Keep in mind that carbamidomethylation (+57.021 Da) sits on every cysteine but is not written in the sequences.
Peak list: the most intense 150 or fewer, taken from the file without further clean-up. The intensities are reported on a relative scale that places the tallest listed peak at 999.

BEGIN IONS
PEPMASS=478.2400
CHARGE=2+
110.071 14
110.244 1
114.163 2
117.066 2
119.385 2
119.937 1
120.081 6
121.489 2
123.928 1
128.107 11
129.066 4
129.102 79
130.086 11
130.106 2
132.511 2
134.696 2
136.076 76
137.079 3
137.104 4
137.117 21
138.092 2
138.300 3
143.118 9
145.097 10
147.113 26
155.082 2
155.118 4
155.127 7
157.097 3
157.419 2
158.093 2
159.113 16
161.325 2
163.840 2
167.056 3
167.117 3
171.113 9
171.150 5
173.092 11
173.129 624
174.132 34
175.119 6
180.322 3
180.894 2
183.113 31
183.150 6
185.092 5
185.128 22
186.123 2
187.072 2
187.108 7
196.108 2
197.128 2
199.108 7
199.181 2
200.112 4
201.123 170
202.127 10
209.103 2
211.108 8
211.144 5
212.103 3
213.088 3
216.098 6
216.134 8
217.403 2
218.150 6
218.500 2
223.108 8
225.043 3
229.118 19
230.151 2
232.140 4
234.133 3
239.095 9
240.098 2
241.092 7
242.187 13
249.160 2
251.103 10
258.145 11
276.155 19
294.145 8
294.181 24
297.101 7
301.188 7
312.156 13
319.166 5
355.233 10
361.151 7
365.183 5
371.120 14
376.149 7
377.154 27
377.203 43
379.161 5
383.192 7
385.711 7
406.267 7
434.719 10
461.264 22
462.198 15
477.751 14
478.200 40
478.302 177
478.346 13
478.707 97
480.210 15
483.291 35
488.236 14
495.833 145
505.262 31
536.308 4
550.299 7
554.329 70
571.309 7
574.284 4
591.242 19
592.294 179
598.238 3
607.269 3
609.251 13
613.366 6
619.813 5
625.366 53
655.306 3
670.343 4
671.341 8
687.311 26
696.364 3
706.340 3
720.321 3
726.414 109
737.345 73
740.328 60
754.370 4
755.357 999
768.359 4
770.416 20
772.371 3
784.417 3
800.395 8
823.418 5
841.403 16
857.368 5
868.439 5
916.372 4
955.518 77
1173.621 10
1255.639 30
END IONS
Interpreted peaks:
ion	m/z
y1 +K	147.113
y2 +E	276.155
y3 +T	377.203
y4 +Q	505.262
y5 +S	592.294
y6 +Y	755.357
y7 +I	868.439
b2 +SI	201.123
y1-H2O	129.102
y1-NH3	130.086
y2-H2O	258.145
y4-NH3	488.236
y5-H2O	574.284
y6-H2O	737.345
b2-H2O	183.113
a2	173.129
int SQ	216.098
int YS-CO	223.108
int YS	251.103
int YSQ-H2O	361.151
int YSQ	379.161
int YSQT	480.210
immonium Y	136.076
y1-H2O isotope	130.106
immonium Y isotope	137.079
a2 isotope	174.132
b2 isotope	202.127
Match: SIYSQTEK - 99%
Modified residues: none; Molecular formula: C41H66N10O16; Theoretical neutral mass: 954.4658 Da; Matched intensity: 60%; Bond coverage: 7 of 7; Protein: Semenogelin-1 (SEMG1, P04279); Position in protein: 373-380; Taxon: Homo sapiens; Stretches of unproven order: none

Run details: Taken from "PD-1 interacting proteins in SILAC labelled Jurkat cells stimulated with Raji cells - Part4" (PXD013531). The sample was prepared from Homo sapiens. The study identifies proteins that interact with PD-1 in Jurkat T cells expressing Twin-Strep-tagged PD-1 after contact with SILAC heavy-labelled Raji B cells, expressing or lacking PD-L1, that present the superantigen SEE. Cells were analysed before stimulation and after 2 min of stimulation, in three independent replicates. Conditions of this sample: strain: Jurkat T cells with heavy-labelled Raji B cells; material: PD-1-OST affinity-purified complexes from cell lysate; extract: Strep-Tactin affinity purification. Digested with trypsin. MS/MS acquired on Orbitrap Fusion Lumos. Peaks come from MaxQuant's processed lists, in which most multiply charged fragments are given as 1+.